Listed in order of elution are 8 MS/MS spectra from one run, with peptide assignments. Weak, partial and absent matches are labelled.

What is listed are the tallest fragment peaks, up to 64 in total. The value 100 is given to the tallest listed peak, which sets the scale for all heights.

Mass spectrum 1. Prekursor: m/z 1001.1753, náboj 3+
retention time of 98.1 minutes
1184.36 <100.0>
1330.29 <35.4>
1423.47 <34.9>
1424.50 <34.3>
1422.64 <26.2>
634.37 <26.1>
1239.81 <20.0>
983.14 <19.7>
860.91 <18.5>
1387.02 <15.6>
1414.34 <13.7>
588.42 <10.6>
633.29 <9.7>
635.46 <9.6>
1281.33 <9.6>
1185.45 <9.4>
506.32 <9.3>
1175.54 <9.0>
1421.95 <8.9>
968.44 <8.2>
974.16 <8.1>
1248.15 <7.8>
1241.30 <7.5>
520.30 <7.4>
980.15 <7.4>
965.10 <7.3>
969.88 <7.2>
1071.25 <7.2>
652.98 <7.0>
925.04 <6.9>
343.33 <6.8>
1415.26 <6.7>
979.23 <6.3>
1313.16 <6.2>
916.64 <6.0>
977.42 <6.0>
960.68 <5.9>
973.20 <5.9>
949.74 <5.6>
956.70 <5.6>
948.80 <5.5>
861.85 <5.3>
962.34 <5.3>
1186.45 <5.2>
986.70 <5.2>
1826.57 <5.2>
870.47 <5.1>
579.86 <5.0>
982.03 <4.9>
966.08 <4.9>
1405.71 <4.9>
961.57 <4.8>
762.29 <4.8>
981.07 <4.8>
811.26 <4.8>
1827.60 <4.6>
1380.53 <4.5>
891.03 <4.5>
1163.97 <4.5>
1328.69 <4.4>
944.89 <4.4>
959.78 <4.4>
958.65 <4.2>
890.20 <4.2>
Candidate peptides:
  (tmt)-LYQ(deam)PEYQEVSTEEQREEISGK(tmt) (confidence 55%)
  (tmt)-LYQPEYQ(deam)EVSTEEQREEISGK(tmt) (confidence 25%)
  (tmt)-LYQPEYQEVSTEEQREEISGK(tmt) selected as M+1 (confidence 10%)
Fragment ions, taking the likeliest candidate:
- b1, 343.33
- b2, 506.32
- y3, 520.30
- y8(2+), 588.42
- y4, 633.29
- y9(2+), 652.98
- y5, 762.29
- y12(2+), 811.26
- y13(2+), 860.91
- y16(2+), 1071.25
- y8, 1175.54
- y18(2+), 1184.36
- y19-H2O(2+), 1239.81
- b8, 1281.33
- y20(2+), 1330.29
- b9, 1380.53

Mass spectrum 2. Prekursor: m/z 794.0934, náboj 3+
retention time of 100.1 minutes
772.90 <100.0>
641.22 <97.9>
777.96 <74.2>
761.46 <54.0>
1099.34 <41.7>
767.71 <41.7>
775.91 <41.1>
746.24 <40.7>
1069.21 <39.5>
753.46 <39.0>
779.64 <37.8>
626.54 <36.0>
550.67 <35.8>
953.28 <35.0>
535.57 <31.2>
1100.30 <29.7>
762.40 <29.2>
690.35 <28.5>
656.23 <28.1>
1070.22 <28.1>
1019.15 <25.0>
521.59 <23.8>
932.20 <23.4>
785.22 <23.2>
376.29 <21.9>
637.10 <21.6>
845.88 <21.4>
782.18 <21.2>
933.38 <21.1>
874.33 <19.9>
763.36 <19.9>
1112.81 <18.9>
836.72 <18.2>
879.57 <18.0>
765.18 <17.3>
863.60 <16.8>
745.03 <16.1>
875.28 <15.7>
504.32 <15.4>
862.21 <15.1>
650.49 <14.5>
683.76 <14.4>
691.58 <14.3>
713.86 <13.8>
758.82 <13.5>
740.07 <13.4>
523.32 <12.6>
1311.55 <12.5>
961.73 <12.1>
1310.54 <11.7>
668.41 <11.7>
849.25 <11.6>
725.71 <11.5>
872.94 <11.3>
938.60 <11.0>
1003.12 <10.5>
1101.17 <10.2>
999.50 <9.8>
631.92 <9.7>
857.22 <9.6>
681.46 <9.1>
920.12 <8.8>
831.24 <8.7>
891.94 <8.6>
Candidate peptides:
  (tmt)-LEC(cam)AATGHPNPQIAWQK(tmt) selected as M+1 (confidence 70%)
  (tmt)-LEC(cam)AATGHPN(deam)PQIAWQK(tmt) (confidence 25%)
Fragment ions, taking the likeliest candidate:
- y1, 376.29
- y2, 504.32
- b8(2+), 535.57
- b10(2+), 641.22
- y9(2+), 656.23
- y3, 690.35
- b12(2+), 753.46
- y4, 761.46
- y4+i, 762.40
- b6-H2O or y5-NH3, 857.22
- y5 or y14(2+), 874.33
- b7, 932.20
- b15(2+), 938.60
- y16(2+), 1019.15
- b8, 1069.21
- b8+i, 1070.22
- y7, 1099.34
- y7+i, 1100.30
- y9, 1310.54

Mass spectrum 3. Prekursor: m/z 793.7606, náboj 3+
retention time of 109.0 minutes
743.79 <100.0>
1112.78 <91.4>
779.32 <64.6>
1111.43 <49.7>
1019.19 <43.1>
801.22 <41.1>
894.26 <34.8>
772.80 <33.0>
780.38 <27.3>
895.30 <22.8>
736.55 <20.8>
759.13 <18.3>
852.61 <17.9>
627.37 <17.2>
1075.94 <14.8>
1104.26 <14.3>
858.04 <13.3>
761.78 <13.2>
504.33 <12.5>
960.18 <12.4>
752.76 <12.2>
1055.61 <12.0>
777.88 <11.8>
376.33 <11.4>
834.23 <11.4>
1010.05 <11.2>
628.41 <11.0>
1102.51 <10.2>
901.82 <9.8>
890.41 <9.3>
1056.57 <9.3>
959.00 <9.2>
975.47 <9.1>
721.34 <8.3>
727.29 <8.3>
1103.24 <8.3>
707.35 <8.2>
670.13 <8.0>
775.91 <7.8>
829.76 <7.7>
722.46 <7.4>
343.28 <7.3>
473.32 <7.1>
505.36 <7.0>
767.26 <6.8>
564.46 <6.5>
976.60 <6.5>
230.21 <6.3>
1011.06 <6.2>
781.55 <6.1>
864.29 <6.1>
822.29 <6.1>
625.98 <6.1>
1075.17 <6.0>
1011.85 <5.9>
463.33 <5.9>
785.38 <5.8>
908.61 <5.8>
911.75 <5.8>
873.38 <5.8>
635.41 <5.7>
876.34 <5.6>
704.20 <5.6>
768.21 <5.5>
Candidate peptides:
  (tmt)-ISFSDDFSK(tmt)N(deam)GSATSK(tmt) (confidence 75%)
Fragment ions:
- b1, 343.28
- y1, 376.33
- y2, 463.33
- y4, 635.41
- y9(2+), 670.13
- y10(2+) or b9(2+), 743.79
- y6 or b5, 779.32
- y11(2+) or b10(2+), 801.22
- y7 or b6, 894.26
- y13(2+), 901.82
- b13(2+), 908.61
- b14(2+), 959.00
- y14(2+), 975.47
- y15-H2O(2+), 1010.05
- y15(2+), 1019.19

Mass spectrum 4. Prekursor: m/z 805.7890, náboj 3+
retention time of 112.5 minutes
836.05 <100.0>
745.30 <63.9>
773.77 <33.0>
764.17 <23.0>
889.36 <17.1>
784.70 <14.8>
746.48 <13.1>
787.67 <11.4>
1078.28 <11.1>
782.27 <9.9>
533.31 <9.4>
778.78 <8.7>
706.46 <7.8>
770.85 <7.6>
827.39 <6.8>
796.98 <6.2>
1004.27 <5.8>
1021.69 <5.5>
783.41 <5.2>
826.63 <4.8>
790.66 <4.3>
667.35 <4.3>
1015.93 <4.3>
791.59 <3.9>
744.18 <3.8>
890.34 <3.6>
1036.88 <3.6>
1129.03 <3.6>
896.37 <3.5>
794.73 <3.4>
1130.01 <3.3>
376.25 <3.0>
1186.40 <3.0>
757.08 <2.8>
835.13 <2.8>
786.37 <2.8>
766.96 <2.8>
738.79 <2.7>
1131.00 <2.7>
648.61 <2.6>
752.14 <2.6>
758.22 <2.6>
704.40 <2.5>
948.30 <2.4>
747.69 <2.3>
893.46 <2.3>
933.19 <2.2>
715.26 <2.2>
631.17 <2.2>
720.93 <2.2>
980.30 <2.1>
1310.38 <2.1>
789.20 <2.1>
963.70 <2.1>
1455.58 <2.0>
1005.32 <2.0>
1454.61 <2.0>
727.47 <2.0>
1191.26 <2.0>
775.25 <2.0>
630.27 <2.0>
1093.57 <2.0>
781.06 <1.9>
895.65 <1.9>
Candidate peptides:
  (tmt)-ITWDPPK(tmt)DN(deam)GGATINK(tmt) (confidence 98%)
Calculated mass: 2414.3414 Da
Backbone bonds with an ion: 9 of 15
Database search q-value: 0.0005
Fragment ions:
- y1, 376.25
- b3, 630.27
- y4, 704.40
- b8(2+), 706.46
- y10(2+), 738.79
- b4, 745.30
- b4+i, 746.48
- b9(2+), 764.17
- y11-NH3(2+) or y11-H2O(2+), 778.78
- y11(2+), 787.67
- y12(2+), 836.05
- y7, 889.36
- y7+i, 890.34
- y13(2+), 893.46
- y15(2+), 1036.88

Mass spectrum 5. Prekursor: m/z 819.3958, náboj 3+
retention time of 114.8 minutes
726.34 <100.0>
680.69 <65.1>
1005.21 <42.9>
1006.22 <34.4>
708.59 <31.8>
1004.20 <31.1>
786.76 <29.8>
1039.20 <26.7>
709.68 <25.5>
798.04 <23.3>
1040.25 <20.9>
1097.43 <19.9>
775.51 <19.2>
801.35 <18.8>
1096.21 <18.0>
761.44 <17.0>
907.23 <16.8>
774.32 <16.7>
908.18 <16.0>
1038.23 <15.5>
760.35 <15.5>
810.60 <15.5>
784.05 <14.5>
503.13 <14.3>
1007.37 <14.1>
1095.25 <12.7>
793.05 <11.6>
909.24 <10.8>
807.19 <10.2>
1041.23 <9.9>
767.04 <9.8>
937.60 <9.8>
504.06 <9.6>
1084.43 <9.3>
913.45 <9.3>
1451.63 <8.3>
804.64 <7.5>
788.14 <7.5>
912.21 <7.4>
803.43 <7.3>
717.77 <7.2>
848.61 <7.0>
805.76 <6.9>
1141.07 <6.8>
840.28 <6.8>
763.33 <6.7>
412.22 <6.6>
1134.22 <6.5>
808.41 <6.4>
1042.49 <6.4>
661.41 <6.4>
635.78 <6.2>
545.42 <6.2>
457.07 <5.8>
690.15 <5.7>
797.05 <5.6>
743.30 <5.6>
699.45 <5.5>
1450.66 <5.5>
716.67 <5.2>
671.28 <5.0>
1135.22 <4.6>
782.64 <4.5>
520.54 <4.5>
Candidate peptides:
  (tmt)-SQESVFMGPQEPSC(cam)DSGILR selected as M+3 (confidence 50%)
  (tmt)-SQESVFMGPQ(deam)EPSC(cam)DSGILR selected as M+2 (confidence 5%)
  (tmt)-SQ(deam)ESVFMGPQEPSC(cam)DSGILR selected as M+2 (confidence 5%)
Fragment ions, taking the likeliest candidate:
- y13(2+), 708.59
- b5-NH3, 743.30
- b5, 760.35
- b12(2+) or y14(2+), 774.32
- y8 or b6, 907.23
- y9, 1004.20
- y18(2+), 1005.21
- b7, 1038.23
- b8, 1095.25

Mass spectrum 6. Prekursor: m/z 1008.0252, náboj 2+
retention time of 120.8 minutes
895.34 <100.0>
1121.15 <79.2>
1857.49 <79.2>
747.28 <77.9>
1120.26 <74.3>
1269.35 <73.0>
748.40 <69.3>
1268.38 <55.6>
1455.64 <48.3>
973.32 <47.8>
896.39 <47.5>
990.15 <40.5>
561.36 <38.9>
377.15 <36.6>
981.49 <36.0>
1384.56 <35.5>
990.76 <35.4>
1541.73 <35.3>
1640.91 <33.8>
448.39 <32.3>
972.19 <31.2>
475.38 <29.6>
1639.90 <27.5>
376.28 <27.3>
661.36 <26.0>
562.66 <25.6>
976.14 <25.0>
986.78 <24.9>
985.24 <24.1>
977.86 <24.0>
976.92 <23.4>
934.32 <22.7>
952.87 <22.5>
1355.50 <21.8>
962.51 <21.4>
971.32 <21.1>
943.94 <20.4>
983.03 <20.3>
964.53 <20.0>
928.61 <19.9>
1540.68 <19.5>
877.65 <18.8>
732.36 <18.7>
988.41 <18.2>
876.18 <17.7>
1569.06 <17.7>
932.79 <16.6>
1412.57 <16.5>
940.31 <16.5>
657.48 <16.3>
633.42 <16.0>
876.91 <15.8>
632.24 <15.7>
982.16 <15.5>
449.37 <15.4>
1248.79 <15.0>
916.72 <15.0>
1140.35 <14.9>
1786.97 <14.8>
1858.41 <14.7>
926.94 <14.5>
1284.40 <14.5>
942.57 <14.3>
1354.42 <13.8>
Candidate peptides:
  (tmt)-FAIADEEDYAGEVK(tmt) (confidence 99%)
Calculated mass: 2014.0301 Da
Backbone bonds with an ion: 11 of 13
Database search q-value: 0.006
Fragment ions:
- y1, 376.28
- b1, 377.15
- b2, 448.39
- y2, 475.38
- b3, 561.36
- b4, 632.24
- y4, 661.36
- y5, 732.36
- b5, 747.28
- b6, 876.18
- y6, 895.34
- y6+i, 896.39
- b8, 1120.26
- y9, 1268.38
- b10, 1354.42
- b12, 1540.68
- b13, 1639.90
- b13+i, 1640.91

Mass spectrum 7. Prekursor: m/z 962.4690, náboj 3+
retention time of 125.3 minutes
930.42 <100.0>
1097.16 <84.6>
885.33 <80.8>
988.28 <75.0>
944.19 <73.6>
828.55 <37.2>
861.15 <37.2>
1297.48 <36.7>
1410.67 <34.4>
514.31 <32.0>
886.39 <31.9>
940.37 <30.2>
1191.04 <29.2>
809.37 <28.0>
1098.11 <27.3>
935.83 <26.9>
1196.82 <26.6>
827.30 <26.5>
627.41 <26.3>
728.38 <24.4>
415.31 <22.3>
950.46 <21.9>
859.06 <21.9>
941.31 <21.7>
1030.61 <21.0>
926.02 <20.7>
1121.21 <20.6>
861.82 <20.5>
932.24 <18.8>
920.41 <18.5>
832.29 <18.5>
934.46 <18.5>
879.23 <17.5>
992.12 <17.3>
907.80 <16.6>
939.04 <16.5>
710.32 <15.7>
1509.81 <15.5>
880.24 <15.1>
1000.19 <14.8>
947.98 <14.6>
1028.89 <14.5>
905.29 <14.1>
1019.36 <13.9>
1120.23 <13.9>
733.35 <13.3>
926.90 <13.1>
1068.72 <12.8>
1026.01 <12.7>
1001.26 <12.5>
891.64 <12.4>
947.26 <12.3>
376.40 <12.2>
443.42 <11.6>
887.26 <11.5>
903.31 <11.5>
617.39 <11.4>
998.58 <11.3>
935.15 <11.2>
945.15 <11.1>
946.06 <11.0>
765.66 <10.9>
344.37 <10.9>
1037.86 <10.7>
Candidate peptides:
  (tmt)-QTGESFLQDDSC(cam)C(cam)EIGPNLQK(tmt) selected as M+1 (confidence 90%)
Calculated mass: 2883.3785 Da
Backbone bonds with an ion: 7 of 20
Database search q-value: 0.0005
Fragment ions:
- y1, 376.40
- y6(2+), 443.42
- y3, 617.39
- b4-H2O, 627.41
- b11-H2O(2+), 710.32
- y5, 828.55
- b13(2+) or b6, 879.23
- y6, 885.33
- y6+i, 886.39
- b14(2+), 944.19
- y14(2+), 947.26
- y7, 998.58
- b16(2+), 1028.89
- b19(2+), 1191.04

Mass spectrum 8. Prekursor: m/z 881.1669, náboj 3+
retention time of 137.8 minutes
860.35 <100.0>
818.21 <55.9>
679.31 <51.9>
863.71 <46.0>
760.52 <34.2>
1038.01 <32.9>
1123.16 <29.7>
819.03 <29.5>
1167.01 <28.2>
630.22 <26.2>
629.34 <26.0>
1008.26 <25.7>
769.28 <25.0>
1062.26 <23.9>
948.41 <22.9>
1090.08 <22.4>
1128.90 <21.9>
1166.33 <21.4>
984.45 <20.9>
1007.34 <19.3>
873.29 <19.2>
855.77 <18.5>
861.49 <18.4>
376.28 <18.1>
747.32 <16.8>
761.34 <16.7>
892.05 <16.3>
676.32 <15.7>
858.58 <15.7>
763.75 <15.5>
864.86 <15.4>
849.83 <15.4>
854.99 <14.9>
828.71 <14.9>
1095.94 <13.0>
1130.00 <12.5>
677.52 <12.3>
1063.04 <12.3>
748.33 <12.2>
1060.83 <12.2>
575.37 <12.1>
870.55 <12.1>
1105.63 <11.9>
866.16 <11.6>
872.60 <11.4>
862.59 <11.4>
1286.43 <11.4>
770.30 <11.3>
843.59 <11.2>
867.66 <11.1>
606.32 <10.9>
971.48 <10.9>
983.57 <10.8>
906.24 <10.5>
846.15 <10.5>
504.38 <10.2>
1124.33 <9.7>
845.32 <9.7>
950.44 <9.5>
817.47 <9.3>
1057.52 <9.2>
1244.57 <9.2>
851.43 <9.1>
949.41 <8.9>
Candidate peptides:
  (tmt)-AK(tmt)DINQEVYN(deam)FLATAGAK(tmt) (confidence 65%)
  (tmt)-AK(tmt)DIN(deam)QEVYNFLATAGAK(tmt) (confidence 15%)
Fragment ions, taking the likeliest candidate:
- y1, 376.28
- y3 or y8(2+), 504.38
- y4, 575.37
- b7(2+), 629.34
- y5, 676.32
- b8(2+), 679.31
- y6, 747.32
- b9(2+), 760.52
- b10(2+), 818.21
- y7, 860.35
- y7+i, 861.49
- y8, 1007.34

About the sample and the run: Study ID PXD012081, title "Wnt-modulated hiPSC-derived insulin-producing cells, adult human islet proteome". Organism(s): Homo sapiens. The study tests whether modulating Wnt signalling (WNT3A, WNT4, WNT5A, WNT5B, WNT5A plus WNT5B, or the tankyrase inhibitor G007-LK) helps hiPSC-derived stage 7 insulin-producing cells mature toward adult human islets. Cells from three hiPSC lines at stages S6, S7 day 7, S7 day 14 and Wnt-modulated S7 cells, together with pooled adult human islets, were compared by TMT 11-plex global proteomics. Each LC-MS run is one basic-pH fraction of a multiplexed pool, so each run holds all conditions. Sample details: run type: fraction series; material: hiPSC-derived pancreatic endocrine cells and adult pancreatic islets (mixed in TMT pool); extract: basic pH reversed-phase peptide fraction. Proteolysis: trypsin. Spectra from Orbitrap Fusion, fragmentation method CID. Low-resolution MS/MS; allow 0.5 m/z on fragment masses.